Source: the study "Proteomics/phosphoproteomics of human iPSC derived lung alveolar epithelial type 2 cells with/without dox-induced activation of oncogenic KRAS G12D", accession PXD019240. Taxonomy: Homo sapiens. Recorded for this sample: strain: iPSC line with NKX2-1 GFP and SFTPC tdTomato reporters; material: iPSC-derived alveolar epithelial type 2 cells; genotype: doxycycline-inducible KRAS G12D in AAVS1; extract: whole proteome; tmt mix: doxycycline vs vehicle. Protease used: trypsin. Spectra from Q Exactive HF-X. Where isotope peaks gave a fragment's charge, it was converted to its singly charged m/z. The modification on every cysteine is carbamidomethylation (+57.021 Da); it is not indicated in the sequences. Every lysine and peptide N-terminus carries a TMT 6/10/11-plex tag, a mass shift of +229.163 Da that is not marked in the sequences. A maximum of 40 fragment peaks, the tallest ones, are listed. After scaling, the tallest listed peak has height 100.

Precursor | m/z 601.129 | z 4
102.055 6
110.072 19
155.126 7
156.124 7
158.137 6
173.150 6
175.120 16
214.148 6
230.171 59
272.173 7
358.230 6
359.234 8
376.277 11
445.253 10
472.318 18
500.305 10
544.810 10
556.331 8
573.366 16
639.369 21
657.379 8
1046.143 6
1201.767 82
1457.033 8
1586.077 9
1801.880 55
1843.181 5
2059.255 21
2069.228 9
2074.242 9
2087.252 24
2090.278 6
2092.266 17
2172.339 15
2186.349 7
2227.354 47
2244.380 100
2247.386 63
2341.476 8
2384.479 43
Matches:
#1 LSEQEELKKKPR [0.90]
Chemical formula: C96[13C]16H193N23[15N]4O29
Share of listed intensity explained: 16%
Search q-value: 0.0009
Source protein: Structural maintenance of chromosomes flexible hinge domain-containing protein 1 (SMCHD1, A6NHR9)
Protein positions: 1696-1707
Order not fixed by the main ion series: S2-E3, Q4-E5, L7-K10
Fragment annotation: imm E 102.055, y1 175.120, tag ion 230.171, y2 272.173, y6 1457.033, y7 1586.077, y9 1843.181, y11 2059.255